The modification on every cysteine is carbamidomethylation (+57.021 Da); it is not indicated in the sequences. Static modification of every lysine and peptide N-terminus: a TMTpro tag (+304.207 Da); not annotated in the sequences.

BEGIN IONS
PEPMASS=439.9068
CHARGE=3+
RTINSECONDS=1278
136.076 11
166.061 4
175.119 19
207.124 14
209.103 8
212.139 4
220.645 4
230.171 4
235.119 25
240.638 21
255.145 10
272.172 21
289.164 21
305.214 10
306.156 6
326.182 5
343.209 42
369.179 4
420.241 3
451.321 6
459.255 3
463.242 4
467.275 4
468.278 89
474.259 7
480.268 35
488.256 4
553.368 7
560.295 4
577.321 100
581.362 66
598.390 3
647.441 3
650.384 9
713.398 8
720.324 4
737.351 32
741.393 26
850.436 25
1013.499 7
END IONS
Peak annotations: 175.12 y1 +R; 272.17 y2 +P; 343.21 y3 +A; 480.27 y4 +H; 240.64 y4++; 577.32 y5 +P; 289.16 y5++; 737.35 y6 +C; 369.18 y6++; 850.44 y7 +I; 468.28 b1 +Y; 581.36 b2 +I; 741.39 b3 +C; 488.26 b5++ +PH; 255.15 y2-NH3; 326.18 y3-NH3; 463.24 y4-NH3; 560.30 y5-NH3; 720.32 y6-NH3; 553.37 a2; 713.40 a3; 207.12 int(PH-CO); 209.10 int(HA); 235.12 int(PH); 306.16 int(PHA); 136.08 imm Y; 305.21 tag ion
Best hit: YICPHAPR
Conf.: 99%
Alternatives: nothing close
Modifications: only the fixed ones
Elemental formula: C53[13C]7H93N15[15N]2O14S
Monoisotopic mass: 1316.6984 Da
Taxon: Mus musculus
Observed mass: 1316.699 Da
Residues the ladder does not order: none

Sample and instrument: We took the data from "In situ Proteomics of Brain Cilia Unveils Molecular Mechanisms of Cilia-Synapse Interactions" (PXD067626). Derived from Mus musculus. Sample details: extract: streptavidin-enriched biotinylated proteins; fraction: fraction 6. Proteolytic enzyme: trypsin. Fragmentation | HCD.